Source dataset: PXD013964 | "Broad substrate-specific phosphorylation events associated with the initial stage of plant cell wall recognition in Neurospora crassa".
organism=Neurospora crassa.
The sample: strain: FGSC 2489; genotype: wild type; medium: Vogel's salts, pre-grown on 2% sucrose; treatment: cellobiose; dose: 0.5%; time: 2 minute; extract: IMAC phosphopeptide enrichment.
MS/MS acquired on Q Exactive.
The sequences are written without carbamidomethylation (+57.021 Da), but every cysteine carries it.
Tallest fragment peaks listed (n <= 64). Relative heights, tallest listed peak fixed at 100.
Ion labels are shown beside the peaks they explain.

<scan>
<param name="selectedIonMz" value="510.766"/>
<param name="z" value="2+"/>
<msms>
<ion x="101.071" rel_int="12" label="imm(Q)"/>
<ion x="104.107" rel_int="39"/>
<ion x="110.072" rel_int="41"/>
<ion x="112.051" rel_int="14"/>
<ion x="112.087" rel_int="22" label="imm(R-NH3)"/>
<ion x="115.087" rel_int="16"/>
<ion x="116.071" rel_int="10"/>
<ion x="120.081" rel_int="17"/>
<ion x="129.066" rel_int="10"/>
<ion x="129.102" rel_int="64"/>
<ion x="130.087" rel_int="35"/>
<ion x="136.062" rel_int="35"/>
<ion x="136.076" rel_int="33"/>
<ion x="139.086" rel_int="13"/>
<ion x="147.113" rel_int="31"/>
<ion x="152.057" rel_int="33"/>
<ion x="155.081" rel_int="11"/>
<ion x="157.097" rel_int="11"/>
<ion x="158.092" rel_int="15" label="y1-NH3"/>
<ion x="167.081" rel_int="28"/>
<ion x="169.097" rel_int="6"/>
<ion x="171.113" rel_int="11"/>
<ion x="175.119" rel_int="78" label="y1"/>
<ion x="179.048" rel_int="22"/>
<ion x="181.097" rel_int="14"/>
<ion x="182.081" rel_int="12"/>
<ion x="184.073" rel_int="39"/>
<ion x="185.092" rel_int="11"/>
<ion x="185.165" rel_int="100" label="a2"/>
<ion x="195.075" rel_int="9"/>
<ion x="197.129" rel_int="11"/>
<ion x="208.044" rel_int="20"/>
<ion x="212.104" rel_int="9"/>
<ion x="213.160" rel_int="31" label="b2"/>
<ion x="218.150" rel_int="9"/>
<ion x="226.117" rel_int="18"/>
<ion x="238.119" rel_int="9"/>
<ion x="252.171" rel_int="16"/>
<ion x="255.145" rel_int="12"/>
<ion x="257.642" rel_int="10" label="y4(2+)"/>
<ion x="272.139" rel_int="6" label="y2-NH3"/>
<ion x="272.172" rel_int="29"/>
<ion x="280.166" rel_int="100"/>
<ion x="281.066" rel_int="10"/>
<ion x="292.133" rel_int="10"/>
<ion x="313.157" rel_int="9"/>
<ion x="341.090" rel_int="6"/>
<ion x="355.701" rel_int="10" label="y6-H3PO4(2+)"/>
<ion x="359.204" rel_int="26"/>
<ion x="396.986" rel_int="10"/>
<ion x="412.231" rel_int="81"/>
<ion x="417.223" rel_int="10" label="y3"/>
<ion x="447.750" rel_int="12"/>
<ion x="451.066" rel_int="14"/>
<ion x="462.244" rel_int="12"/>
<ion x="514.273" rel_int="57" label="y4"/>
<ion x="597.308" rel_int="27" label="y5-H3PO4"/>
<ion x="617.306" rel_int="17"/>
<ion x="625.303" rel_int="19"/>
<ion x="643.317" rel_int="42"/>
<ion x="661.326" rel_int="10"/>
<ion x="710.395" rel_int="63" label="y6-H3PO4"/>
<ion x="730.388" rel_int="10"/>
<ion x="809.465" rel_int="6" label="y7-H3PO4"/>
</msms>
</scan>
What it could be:
  IVLT(+79.97)PQNR - 99%
Mods: phosphorylation on T4 | Chemical formula: C41H74N13O15P | Matched intensity: 29%